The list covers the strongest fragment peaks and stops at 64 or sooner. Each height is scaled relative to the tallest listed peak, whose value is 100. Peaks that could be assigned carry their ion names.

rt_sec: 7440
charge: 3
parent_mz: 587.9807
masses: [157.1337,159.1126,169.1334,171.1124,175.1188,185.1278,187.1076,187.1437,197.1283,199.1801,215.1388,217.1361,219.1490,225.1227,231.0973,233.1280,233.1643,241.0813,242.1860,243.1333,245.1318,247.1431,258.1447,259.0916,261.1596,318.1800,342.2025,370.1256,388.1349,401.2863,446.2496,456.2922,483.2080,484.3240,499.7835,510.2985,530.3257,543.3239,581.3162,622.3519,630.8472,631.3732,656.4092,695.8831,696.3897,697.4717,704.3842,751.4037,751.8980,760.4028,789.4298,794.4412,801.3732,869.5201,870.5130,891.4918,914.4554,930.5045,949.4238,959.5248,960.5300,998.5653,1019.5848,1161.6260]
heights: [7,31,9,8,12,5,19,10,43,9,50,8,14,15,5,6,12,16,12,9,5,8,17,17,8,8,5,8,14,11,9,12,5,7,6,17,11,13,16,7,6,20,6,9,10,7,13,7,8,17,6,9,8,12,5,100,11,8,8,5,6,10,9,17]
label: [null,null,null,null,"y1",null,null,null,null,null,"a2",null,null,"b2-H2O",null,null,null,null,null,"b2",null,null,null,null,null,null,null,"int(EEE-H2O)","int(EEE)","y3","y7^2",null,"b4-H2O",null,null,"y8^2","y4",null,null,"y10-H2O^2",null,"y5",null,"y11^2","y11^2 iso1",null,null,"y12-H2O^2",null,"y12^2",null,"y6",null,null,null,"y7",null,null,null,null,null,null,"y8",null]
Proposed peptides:
1. EIEEELKPYTEILR (99%)
Elemental formula: C79H128N18O27 | Theoretical neutral mass: 1760.9196 Da | Precursor error: +0.4 ppm | Matched intensity: 42% | Cleavages seen: 9 of 13 | Protein match: Uncharacterized protein (aq_1562, O67510) | Location: 432-445 | Taxon: Aquifex aeolicus | Precursor neutral mass: 1760.920 Da | Stretches of unproven order: E1-I2, E4-L6
Probably co-isolated: SVAVFVYEGDLKPLAR (3+, m/z 588.66): b2 187.11, b3 258.14, y4 456.29, y6 697.47, y8 869.52, y9 998.57, y10 1161.63

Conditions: Derived from Aquifex aeolicus. Conditions of this sample: strain: VF5; material: cells; medium: SME mineral medium with thiosulfate under H2/CO2; time: late exponential phase; extract: total protein extract (5% SDS), S-Trap digestion. The proteins were cleaved with trypsin. Acquisition details: instrument Q Exactive, fragmentation HCD.